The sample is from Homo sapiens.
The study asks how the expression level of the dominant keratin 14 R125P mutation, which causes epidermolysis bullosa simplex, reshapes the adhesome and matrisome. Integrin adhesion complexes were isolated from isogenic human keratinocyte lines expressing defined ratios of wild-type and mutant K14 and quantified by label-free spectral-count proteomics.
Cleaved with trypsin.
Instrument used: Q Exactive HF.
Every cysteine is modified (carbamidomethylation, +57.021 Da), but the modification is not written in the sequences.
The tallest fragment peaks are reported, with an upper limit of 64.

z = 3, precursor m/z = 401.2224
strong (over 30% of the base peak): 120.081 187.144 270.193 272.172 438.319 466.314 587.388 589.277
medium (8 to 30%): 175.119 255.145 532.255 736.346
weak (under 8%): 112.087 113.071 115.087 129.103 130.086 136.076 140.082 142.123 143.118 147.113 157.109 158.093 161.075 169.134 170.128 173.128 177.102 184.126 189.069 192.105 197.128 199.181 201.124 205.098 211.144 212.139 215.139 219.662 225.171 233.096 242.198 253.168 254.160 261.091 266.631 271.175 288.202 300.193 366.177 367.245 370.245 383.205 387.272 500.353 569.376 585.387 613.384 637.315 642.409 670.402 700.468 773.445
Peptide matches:
  RLPVFGMEPR (0.99)
Molecular formula: C54H88N16O13S
Error: +1.3 ppm
Neutral mass: 1200.645 Da
What each peak is: y(1) (175.119) | y(2) (272.172) | y(4) (532.255) | y(4)^2 (266.631) | y(5) (589.277) | y(6) (736.346) | b(2) (270.193) | b(3) (367.245) | b(3)^2 (184.126) | b(4) (466.314) | b(5) (613.384) | b(6) (670.402) | y(1)-H2O (157.109) | y(1)-NH3 (158.093) | y(2)-H2O (254.160) | y(2)-NH3 (255.145) | y(3)-H2O (383.205) | y(3)-H2O^2 (192.105) | b(2)-NH3 (253.168) | a(2) (242.198) | a(4) (438.319) | a(5) (585.387) | a(6) (642.409) | internal-GM-CO (161.075) | internal-PV-CO (169.134) | internal-FG-CO (177.102) | internal-GM (189.069) | internal-PV (197.128) | internal-FG (205.098) | internal-LP (211.144) | internal-ME-CO (233.096) | internal-ME (261.091) | Imm-R-NH3 (112.087) | Imm-F (120.081)